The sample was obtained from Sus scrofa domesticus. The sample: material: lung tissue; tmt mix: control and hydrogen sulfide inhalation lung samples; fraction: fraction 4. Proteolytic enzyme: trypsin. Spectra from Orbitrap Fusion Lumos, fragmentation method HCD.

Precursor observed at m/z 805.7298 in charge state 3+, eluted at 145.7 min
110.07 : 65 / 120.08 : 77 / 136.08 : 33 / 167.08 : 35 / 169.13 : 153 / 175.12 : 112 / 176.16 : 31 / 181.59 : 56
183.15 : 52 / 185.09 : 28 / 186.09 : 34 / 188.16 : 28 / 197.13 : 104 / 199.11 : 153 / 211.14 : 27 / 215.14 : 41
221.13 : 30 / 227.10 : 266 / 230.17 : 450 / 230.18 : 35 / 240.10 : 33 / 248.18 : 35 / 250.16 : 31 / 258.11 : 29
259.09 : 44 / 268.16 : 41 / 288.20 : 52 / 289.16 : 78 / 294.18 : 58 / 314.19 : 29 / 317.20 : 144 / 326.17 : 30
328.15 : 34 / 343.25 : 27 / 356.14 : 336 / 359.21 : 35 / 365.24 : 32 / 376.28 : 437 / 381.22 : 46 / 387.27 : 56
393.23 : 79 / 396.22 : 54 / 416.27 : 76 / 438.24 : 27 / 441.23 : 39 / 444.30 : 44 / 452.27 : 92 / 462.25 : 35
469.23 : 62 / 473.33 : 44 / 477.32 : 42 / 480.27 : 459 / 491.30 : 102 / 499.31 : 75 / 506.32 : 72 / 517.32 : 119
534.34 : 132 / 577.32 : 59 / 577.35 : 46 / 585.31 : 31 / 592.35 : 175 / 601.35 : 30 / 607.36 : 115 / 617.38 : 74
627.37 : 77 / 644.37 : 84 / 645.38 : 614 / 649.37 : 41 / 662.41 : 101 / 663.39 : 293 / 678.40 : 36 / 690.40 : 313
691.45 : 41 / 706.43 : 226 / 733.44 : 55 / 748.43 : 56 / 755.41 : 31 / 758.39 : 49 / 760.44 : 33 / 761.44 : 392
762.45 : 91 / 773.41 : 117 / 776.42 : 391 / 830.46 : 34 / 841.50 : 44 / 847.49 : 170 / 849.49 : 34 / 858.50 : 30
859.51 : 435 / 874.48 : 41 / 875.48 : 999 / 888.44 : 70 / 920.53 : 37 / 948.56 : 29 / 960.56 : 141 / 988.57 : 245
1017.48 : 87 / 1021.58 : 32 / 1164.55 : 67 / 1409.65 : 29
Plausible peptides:
* (tmt)-SVTQMVMGSTFEDEQEVIR: 99%
Identified fragments:
* 120.08 = F immonium
* 175.12 = y1
* 230.17 = tag ion
* 288.20 = y2
* 317.20 = b1
* 387.27 = y3
* 416.27 = b2
* 499.31 = b3-H2O
* 517.32 = b3
* 617.38 = a4
* 627.37 = b4-H2O
* 644.37 = y5
* 645.38 = b4
* 748.43 = a5
* 755.41 = y6-H2O
* 773.41 = y6
* 776.42 = b5
* 847.49 = a6
* 875.48 = b6
* 888.44 = y7
* 1017.48 = y8
* 1164.55 = y9
* 1409.65 = y12
Probable second peptide in the scan: (tmt)-SYPIANIPEELTPVATDK(tmt) [z=3] - y1 376.28, b2 480.27, y2 491.30, b3 577.32, y3 592.35, y4 663.39, b4 690.40, b5 761.44, y5 762.45, y6 859.51, b7 988.57